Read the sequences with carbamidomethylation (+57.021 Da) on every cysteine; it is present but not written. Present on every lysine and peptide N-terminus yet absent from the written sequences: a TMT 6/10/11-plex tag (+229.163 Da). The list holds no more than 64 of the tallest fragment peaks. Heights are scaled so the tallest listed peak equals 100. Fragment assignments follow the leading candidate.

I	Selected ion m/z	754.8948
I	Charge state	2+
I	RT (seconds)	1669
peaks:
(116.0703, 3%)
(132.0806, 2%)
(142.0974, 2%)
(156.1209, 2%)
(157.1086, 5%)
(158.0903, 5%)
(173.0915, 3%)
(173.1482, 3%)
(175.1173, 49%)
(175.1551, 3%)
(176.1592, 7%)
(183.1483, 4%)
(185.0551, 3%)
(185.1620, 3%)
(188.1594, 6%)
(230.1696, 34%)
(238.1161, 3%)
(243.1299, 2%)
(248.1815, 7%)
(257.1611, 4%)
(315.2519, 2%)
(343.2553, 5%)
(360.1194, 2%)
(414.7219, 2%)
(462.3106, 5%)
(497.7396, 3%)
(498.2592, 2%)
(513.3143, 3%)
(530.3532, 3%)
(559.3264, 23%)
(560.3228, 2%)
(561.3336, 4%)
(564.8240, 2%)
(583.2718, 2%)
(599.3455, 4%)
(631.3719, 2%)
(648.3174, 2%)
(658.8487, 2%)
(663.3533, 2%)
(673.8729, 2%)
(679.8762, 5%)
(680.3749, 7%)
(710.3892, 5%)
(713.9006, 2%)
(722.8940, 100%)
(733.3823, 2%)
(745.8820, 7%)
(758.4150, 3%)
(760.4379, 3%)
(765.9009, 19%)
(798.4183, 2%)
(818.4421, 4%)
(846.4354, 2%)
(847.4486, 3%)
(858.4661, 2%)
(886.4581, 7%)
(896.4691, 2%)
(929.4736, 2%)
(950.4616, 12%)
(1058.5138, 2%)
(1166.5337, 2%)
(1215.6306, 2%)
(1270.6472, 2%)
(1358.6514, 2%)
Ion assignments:
* 722.8940 = precursor-CH4SO++
* 175.1173 = y1+
* 230.1696 = whole tag
* 559.3264 = b3+
* 950.4616 = y8+
* 886.4581 = y8-CH4SO+
* 745.8820 = precursor-H2O++
* 343.2553 = b1+
* 158.0903 = y1-NH3+
* 157.1086 = y1-H2O+
* 818.4421 = a6+
* 257.1611 = y2-NH3+
* 599.3455 = y5-CH4SO+
* 846.4354 = b6+
* 1058.5138 = b8-CH4SO+
* 1166.5337 = y10+
* 663.3533 = y5+
* 929.4736 = b7-CH4SO+
First choice: LTN(deam)SAEM(ox)EIVR (prob. 25%) / anything else (prob. 75%)

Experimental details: Conditions of this sample: organism: Haematococcus pluvialis; material: extracellular vesicles from culture medium; treatment: high light (350 µmol/m2/s) and sodium acetate (45 mM) stress; extract: exosome protein extraction kit, tryptic peptides; method: TMT labelling, HPLC fractionation, LC-MS/MS. Digestion enzyme: trypsin.